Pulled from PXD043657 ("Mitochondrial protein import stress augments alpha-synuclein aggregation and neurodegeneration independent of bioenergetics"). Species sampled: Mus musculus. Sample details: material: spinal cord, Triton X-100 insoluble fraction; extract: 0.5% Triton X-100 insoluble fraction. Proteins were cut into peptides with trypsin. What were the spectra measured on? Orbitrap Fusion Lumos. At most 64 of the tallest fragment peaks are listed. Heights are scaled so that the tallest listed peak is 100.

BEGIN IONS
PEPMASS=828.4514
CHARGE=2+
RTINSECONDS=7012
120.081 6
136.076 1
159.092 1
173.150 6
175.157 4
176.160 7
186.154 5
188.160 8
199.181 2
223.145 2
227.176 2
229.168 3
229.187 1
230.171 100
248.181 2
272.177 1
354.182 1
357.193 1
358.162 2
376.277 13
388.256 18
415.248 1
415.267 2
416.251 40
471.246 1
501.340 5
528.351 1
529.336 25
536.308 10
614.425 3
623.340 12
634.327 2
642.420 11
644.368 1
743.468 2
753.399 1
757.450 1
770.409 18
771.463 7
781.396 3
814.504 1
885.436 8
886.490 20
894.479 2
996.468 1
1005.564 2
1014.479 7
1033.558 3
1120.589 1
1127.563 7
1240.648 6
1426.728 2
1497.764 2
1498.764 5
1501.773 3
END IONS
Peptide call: [TMT6plex]-WLLEDFSC[Carbamidomethyl]K[TMT6plex], probability 0.99
Elemental formula: C71[13C]8H120N14[15N]2O20S
Intensity explained: 82%
Bonds covered: 8 of 8
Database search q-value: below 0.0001
Precursor neutral mass: 1654.888 Da
Order taken from the database: none
Assigned peaks: 120.081 [imm. F]; 159.092 [imm. W]; 199.181 [internal LL-CO]; 227.176 [internal LL]; 230.171 [cleaved tag]; 358.162 [internal LED]; 376.277 [y1]; 388.256 [a1]; 416.251 [b1]; 471.246 [internal LLED]; 501.340 [a2]; 529.336 [b2]; 536.308 [y2]; 614.425 [a3]; 623.340 [y3]; 642.420 [b3]; 743.468 [a4]; 770.409 [y4]; 771.463 [b4]; 885.436 [y5]; 886.490 [b5]; 996.468 [y6-H2O]; 1005.564 [a6]; 1014.479 [y6]; 1033.558 [b6]; 1120.589 [b7]; 1127.563 [y7]; 1240.648 [y8]